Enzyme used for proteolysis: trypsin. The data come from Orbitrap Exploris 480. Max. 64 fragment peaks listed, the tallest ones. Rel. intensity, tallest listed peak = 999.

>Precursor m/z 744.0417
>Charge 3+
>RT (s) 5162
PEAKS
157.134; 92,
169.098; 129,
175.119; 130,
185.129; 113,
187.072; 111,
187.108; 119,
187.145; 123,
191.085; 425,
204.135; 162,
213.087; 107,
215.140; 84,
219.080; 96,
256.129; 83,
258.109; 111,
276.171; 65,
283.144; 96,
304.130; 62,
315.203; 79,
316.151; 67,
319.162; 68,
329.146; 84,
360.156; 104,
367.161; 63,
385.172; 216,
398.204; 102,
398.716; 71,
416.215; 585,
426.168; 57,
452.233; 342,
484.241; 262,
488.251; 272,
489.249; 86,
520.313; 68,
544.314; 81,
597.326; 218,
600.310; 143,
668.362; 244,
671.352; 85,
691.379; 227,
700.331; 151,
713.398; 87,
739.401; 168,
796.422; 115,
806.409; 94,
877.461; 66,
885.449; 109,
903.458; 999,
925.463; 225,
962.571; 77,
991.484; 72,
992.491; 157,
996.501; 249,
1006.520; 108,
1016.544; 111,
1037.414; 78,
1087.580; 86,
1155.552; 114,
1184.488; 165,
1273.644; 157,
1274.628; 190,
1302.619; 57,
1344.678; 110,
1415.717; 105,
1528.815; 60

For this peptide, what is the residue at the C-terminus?
Lysine [K].

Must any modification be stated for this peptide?
No.

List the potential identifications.
SMPASEVLAAGEALPDFKPDGK, 99%

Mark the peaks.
[(903.458, "y8"), (416.215, "y4"), (191.085, "a2"), (452.233, "y8++"), (488.251, "int PDFK"), (484.241, "int PASEV"), (691.379, "y6"), (597.326, "int PASEVL"), (385.172, "int PASE"), (204.135, "y2"), (1273.644, "y12"), (700.331, "int PDFKPD"), (169.098, "int PA"), (187.108, "y2-NH3"), (185.129, "int LA"), (258.109, "int AGE"), (1016.544, "y9"), (187.072, "int GE"), (1344.678, "y13"), (885.449, "y8-H2O"), (1006.520, "y20++"), (213.087, "int PD"), (1415.717, "y14"), (360.156, "int PDF"), (398.204, "y4-H2O"), (219.080, "b2"), (806.409, "y7"), (157.134, "int LA-CO"), (1087.580, "y10"), (671.352, "y20+++"), (329.146, "int AAGE"), (256.129, "int PAS"), (544.314, "y5"), (319.162, "y3"), (316.151, "int SEV"), (276.171, "int FK"), (1528.815, "y15")]